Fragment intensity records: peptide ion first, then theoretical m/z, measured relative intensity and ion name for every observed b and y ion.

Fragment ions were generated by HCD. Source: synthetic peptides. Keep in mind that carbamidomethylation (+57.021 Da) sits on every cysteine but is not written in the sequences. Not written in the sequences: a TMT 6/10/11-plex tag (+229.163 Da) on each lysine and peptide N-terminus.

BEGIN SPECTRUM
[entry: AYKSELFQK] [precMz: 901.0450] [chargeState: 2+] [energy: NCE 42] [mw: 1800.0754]
# Product m/z | int | annotation
301.207 | 1000 | b1+
376.276 | 840 | y1+
454.784 | 20 | b4++
464.271 | 480 | b2+
504.334 | 410 | y2+
519.305 | 240 | b5++
575.847 | 90 | b6++
649.381 | 60 | b7++
651.403 | 400 | y3+
669.413 | 60 | y7++
713.411 | 30 | b8++
750.945 | 40 | y8++
764.487 | 260 | y4+
821.529 | 440 | b3+
893.529 | 110 | y5+
908.561 | 230 | b4+
980.561 | 230 | y6+
1037.603 | 600 | b5+
1150.687 | 300 | b6+
1297.756 | 150 | b7+
1337.819 | 50 | y7+
1425.814 | 80 | b8+
1500.883 | 40 | y8+
END SPECTRUM

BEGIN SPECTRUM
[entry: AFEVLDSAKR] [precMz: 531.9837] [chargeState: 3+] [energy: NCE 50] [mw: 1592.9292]
# Product m/z | int | annotation
175.119 | 620 | y1+
266.692 | 10 | y2++
301.207 | 580 | b1+
302.211 | 70 | y3++
345.727 | 300 | y4++
448.276 | 480 | b2+
509.316 | 10 | y7++
577.318 | 1000 | b3+
647.372 | 10 | y9++
676.387 | 230 | b4+
690.446 | 120 | y4+
789.471 | 50 | b5+
805.473 | 40 | y5+
904.498 | 80 | b6+
918.557 | 50 | y6+
991.530 | 20 | b7+
1017.625 | 30 | y7+
1146.668 | 10 | y8+
END SPECTRUM

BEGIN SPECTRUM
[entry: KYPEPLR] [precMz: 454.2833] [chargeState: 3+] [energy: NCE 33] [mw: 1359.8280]
# Product m/z | int | annotation
175.119 | 450 | y1+
294.218 | 170 | b1++
306.179 | 20 | y5++
375.749 | 340 | b2++
385.256 | 360 | y3+
424.276 | 20 | b3++
488.797 | 1000 | b4++
514.298 | 20 | y4+
537.323 | 300 | b5++
587.428 | 30 | b1+
593.865 | 400 | b6++
611.351 | 220 | y5+
750.491 | 10 | b2+
774.414 | 80 | y6+
976.587 | 20 | b4+
END SPECTRUM